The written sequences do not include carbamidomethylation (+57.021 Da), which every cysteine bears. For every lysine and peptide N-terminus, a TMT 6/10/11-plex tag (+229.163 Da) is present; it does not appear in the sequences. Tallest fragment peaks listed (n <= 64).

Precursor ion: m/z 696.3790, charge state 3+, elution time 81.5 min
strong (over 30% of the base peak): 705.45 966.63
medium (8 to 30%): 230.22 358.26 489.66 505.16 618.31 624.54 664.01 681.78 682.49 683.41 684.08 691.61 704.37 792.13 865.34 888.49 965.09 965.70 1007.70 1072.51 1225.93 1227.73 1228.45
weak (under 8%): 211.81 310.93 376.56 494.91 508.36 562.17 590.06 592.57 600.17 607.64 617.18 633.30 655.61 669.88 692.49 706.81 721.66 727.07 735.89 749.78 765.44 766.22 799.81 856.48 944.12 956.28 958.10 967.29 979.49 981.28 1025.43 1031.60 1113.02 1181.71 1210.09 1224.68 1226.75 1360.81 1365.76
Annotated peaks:
m/z 865.34: y13^2+
m/z 358.26: b1 or y1-H2O
m/z 505.16: y2
m/z 792.13: b12^2+
m/z 618.31: y3
m/z 765.44: y4
m/z 1360.81: y10
m/z 979.49: y6
Candidate: QMTDPNVALTFLEK + a sodium ion in place of a proton (+21.982 Da) (site open) [0.40]; or another sequence or form [0.60]
Observed mass: 2086.115 Da

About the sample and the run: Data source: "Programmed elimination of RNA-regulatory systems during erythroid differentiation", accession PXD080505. The study's record names Homo sapiens and Mus musculus. Recorded for this sample: material: sorted blood reticulocytes; method: TMT multiplexed, SPS-MS3 with FAIMS; fraction: BPRP fraction 10. The peptides result from digestion with trypsin. Fragmentation mode: CID. The fragment scans are low resolution (about ±0.5 m/z).